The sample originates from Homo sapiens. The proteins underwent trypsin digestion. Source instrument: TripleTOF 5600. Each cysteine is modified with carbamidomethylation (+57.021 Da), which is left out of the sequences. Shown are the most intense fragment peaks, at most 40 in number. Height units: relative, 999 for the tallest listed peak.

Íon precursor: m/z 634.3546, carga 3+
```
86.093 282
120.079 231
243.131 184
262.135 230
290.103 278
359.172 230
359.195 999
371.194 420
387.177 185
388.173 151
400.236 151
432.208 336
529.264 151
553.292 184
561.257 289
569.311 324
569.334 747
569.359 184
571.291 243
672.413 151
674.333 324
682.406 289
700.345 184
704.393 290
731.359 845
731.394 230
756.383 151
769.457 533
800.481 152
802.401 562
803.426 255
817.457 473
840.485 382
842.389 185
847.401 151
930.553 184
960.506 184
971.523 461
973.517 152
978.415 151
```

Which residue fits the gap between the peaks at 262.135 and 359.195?
Taking the difference yields 97.060, in agreement with proline (P), residue mass 97.053.

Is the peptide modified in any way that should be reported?
No, nothing to report.

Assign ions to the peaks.
262.135 [y2 +DK] | 359.195 [y3 +P] | 569.334 [y5 +PL] | 682.406 [y6 +I] | 769.457 [y7 +S] | 840.485 [y8 +A] | 971.523 [y9 +M] | 243.131 [b2 +LE] | 371.194 [b3 +Q] | 817.457 [b7] | 86.093 [immonium L/I] | 120.079 [immonium F]

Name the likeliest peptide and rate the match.
LEQFVSILMASIPLPDK
Confidence: near certain